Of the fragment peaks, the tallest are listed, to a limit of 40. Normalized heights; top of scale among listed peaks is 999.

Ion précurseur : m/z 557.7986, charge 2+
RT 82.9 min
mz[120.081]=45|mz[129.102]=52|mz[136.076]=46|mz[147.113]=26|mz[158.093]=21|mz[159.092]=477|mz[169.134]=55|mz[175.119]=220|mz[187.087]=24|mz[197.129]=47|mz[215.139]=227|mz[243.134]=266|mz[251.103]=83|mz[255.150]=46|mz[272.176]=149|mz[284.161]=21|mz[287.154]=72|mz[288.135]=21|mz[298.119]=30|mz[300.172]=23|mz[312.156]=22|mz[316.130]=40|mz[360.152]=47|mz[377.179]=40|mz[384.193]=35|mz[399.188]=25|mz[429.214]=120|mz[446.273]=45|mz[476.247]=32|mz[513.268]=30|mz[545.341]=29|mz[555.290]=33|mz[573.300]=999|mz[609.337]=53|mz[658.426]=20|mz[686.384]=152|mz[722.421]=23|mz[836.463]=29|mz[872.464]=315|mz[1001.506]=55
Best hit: IEWIPVSDR (confidence 0.99)
Calculated mass: 1113.5819 Da; Error: +0.7 ppm; Share of listed intensity explained: 85%; Backbone bonds with an ion: 7 of 8; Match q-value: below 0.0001; Protein match: ABC transporter, substrate-binding protein, family 5 (HMPREF0397_0770, D5RC35); Protein's organism: Fusobacterium nucleatum; Measured neutral mass: 1113.583 Da; Order not shown by the fragments: S7-D8
Matched peaks:
mz[120.081]=45 = ?|mz[129.102]=52 = ?|mz[136.076]=46 = ?|mz[147.113]=26 = ?|mz[158.093]=21 = y1-NH3|mz[159.092]=477 = imm(W)|mz[169.134]=55 = int PV-CO|mz[175.119]=220 = y1|mz[187.087]=24 = ?|mz[197.129]=47 = int PV|mz[215.139]=227 = a2|mz[243.134]=266 = b2|mz[251.103]=83 = ?|mz[255.150]=46 = ?|mz[272.176]=149 = int WI-CO|mz[284.161]=21 = int PVS|mz[287.154]=72 = y5²⁺|mz[288.135]=21 = int EW-CO|mz[298.119]=30 = int EW-H2O|mz[300.172]=23 = int WI|mz[312.156]=22 = ?|mz[316.130]=40 = int EW|mz[360.152]=47 = y3-NH3|mz[377.179]=40 = y3|mz[384.193]=35 = ?|mz[399.188]=25 = int PVSD|mz[429.214]=120 = b3|mz[446.273]=45 = ?|mz[476.247]=32 = y4|mz[513.268]=30 = ?|mz[545.341]=29 = ?|mz[555.290]=33 = y5-H2O|mz[573.300]=999 = y5|mz[609.337]=53 = ?|mz[658.426]=20 = ?|mz[686.384]=152 = y6|mz[722.421]=23 = ?|mz[836.463]=29 = ?|mz[872.464]=315 = y7|mz[1001.506]=55 = y8

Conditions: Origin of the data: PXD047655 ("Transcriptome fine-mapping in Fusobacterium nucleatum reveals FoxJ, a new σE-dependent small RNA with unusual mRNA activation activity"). Sample source (organism): Fusobacterium nucleatum subsp. nucleatum ATCC 23726. Experimental condition: strain: ATCC 23726; material: cells; genome: NZ_CP028109.1. Proteolysis was carried out with trypsin. Setup: Orbitrap Fusion, HCD.